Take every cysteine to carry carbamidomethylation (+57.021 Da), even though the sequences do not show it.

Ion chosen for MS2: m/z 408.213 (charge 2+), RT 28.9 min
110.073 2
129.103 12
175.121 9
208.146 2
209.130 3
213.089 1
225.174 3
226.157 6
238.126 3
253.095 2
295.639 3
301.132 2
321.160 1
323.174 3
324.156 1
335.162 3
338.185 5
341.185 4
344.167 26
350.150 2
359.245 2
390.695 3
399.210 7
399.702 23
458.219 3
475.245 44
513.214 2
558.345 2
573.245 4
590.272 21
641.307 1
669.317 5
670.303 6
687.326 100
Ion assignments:
110.073	H immonium
175.121	y1
208.146	b2-H2O
209.130	b2-NH3
213.089	int PD
226.157	b2
253.095	int DH
295.639	y4++
301.132	int HY
321.160	b5++
323.174	b3-H2O
324.156	b3-NH3
335.162	y5-H2O++
338.185	y2
341.185	b3
344.167	y5++
350.150	int PDH
399.210	prec-H2O++
399.702	prec-NH3++
458.219	y3-NH3
475.245	y3
513.214	int PDHY
573.245	y4-NH3
590.272	y4
641.307	b5
669.317	y5-H2O
670.303	y5-NH3
687.326	y5
Proposed sequence: KPDHYR - 98%
Share of listed intensity explained: 92% | Backbone bonds with an ion: 5 of 5 | Protein match: Adenosylhomocysteinase (AHCY, P23526) | Protein positions: 426-431 | Neutral mass: 814.411 Da

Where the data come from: Organism(s): Homo sapiens. Frag. method: HCD.